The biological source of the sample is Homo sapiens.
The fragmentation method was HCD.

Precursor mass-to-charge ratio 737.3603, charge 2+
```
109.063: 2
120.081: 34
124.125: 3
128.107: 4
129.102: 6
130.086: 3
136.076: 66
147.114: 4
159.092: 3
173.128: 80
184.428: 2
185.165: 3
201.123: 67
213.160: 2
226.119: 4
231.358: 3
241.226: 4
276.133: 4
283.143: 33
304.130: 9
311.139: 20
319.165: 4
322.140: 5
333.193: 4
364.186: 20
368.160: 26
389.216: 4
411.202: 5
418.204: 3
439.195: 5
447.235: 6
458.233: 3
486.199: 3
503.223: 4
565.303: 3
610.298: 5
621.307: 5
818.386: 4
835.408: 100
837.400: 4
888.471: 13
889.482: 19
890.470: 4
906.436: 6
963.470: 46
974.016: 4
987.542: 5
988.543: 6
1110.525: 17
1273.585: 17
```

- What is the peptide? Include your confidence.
  - TVYFGAPGAYNWK: 0.99

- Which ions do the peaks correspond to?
  120.081: F immonium, 129.102: y1-H2O+, 130.086: y1-NH3+, 136.076: Y immonium, 147.114: y1+, 159.092: W immonium, 173.128: a2+, 201.123: b2+, 226.119: int(GAP), 276.133: int(FGA), 283.143: int(YF-CO), 311.139: int(YF), 333.193: y2+, 364.186: b3+, 368.160: int(YFG), 418.204: y7++, 439.195: int(YFGA), 447.235: y3+, 503.223: int(PGAYN), 610.298: y4+, 621.307: b6-H2O+, 818.386: y7-NH3+, 835.408: y7+, 906.436: y8+, 963.470: y9+, 1110.525: y10+, 1273.585: y11+